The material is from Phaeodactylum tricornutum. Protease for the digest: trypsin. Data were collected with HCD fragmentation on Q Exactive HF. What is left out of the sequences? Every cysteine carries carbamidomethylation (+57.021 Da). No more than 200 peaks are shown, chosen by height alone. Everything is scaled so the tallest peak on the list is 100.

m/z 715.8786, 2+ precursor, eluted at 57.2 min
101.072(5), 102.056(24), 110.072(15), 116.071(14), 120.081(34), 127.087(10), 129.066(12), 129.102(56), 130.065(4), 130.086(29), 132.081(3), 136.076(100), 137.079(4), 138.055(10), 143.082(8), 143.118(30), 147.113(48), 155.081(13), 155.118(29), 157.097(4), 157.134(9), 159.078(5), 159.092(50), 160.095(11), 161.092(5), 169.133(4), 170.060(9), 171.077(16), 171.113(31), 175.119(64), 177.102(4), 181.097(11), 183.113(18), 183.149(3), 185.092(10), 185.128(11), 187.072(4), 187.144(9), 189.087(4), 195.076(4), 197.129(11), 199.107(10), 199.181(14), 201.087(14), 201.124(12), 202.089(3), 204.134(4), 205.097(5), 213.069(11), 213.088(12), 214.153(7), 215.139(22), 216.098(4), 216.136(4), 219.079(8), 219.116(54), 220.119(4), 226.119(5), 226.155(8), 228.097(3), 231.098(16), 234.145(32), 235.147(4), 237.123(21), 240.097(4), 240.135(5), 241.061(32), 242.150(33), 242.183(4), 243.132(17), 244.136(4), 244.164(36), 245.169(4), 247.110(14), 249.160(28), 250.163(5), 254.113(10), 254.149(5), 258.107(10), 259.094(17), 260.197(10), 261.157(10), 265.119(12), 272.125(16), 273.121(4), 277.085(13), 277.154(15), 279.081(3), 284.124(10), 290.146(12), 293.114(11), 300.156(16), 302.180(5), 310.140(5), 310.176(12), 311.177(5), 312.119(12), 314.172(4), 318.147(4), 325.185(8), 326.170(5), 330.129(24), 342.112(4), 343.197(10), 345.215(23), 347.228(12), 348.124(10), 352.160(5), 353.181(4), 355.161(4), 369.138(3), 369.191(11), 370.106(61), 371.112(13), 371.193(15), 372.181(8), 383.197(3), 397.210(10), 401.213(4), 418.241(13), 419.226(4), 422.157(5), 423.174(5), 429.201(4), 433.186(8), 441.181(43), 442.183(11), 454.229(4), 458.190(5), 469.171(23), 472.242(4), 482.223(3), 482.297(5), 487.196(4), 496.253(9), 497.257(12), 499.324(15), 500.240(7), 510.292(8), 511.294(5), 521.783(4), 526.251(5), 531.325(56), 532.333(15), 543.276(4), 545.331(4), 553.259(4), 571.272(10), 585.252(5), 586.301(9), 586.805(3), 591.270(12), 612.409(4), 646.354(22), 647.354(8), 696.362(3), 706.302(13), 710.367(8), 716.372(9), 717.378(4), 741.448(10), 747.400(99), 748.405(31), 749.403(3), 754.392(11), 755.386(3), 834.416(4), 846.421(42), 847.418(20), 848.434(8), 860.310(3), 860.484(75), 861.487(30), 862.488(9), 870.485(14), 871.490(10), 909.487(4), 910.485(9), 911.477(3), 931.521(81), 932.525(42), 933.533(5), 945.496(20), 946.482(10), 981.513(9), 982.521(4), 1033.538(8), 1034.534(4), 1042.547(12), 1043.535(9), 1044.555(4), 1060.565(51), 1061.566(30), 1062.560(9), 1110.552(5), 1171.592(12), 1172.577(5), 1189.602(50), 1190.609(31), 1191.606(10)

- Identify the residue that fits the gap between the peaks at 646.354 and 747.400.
  The gap equals 101.046 and corresponds to threonine (T), which has a residue mass of 101.048.

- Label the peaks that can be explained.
  175.119 y1 +R, 290.146 y2 +D, 418.241 y3 +K, 531.325 y4 +L, 646.354 y5 +D, 747.400 y6 +T, 860.484 y7 +I, 931.521 y8 +A, 1060.565 y9 +E, 1189.602 y10 +E, 129.066 b2 +AG, 242.150 b3 +I, 371.193 b4 +E, 500.240 b5 +E, 571.272 b6 +A, 273.121 y2-17, 401.213 y3-17, 1042.547 y9-18, 1043.535 y9-17, 521.783 y9-18(2+), 1171.592 y10-18, 1172.577 y10-17, 586.301 y10-18(2+), 353.181 b4-18, 482.223 b5-18, 553.259 b6-18, 101.072 a2, 214.153 a3, 343.197 a4, 472.242 a5, 543.276 a6, 300.156 int(GIE), 312.119 int(EEA-18), 314.172 int(EAI), 330.129 int(EEA), 429.201 int(GIEE), 102.056 imm(E), 532.333 y4 M+1, 586.805 y10-18(2+) M+1, 647.354 y5 M+1, 748.405 y6 M+1, 749.403 y6 M+2, 861.487 y7 M+1, 862.488 y7 M+2, 932.525 y8 M+1, 933.533 y8 M+2, 1061.566 y9 M+1, 1062.560 y9 M+2, 1190.609 y10 M+1, 1191.606 y10 M+2

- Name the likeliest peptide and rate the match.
  AGIEEAITDLKDR (firm, 99%)

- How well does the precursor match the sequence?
  Error +1.0 ppm vs. calculated m/z 715.8779.